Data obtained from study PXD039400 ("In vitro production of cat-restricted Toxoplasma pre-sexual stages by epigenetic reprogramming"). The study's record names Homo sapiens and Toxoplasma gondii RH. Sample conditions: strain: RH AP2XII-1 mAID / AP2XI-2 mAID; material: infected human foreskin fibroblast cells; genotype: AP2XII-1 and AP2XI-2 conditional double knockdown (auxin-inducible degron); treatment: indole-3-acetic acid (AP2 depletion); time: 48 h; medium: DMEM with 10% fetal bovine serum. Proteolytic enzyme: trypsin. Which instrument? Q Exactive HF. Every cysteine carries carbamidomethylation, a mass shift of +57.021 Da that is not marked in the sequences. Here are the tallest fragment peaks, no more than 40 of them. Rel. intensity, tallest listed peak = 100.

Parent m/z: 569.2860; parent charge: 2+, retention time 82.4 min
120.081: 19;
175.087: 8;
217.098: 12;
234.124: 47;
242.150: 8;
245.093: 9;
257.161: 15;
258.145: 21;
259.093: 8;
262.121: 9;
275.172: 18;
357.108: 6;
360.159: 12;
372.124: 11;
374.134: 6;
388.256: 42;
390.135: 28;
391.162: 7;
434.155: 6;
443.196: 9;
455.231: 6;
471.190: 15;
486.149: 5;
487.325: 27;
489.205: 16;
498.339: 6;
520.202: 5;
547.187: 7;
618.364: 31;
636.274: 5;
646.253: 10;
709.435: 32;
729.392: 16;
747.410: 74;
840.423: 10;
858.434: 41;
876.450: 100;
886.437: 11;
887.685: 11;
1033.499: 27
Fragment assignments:
- y2 +QK, 275.172
- y3 +I, 388.256
- y4 +V, 487.325
- y5 +M, 618.364
- y6 +E, 747.410
- y7 +E, 876.450
- b2 +NF, 262.121
- b3 +E, 391.162
- b4 +E, 520.202
- y2-H2O, 257.161
- y2-NH3, 258.145
- y6-H2O, 729.392
- y7-H2O, 858.434
- b2-NH3, 245.093
- b3-NH3, 374.134
- a2, 234.124
- IQ internal, 242.150
- EE internal, 259.093
- EMV internal, 360.159
- EEM-H2O internal, 372.124
- EEM internal, 390.135
- EEMV internal, 489.205
- imm F, 120.081
ID: NFEEMVIQK - confident, 99%
Mods: none
Formula: C50H80N12O16S
Theoretical neutral mass: 1136.5536 Da
Bonds covered: 6 of 8
Species: Toxoplasma gondii
Observed mass: 1136.557 Da
Residues the ladder does not order: N1-F2, Q8-K9